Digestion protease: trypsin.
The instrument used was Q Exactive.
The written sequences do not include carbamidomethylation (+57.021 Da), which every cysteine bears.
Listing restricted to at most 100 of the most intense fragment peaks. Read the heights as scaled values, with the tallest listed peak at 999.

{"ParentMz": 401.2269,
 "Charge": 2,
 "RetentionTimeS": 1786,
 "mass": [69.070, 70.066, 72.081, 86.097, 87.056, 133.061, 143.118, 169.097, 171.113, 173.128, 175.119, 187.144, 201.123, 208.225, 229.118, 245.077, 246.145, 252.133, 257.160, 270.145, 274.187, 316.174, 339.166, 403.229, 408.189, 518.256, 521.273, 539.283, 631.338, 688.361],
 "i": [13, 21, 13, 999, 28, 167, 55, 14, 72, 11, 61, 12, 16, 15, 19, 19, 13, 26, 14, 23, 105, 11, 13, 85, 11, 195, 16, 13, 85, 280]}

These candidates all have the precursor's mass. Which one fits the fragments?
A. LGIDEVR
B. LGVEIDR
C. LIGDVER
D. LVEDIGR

LGIDEVR, option A. The matched b and y ions number 8 for A, 6 for B, 4 for C and 2 for D.

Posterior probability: 0.99
What each peak is:
Imm-V 72.081
Imm-L/I 86.097
a2 143.118
b2 171.113
y1 175.119
int(ID-CO) 201.123
int(ID) 229.118
int(DE) 245.077
y2-NH3 257.160
y2 274.187
y5++ 316.174
y3 403.229
y4 518.256
y5 631.338
y6 688.361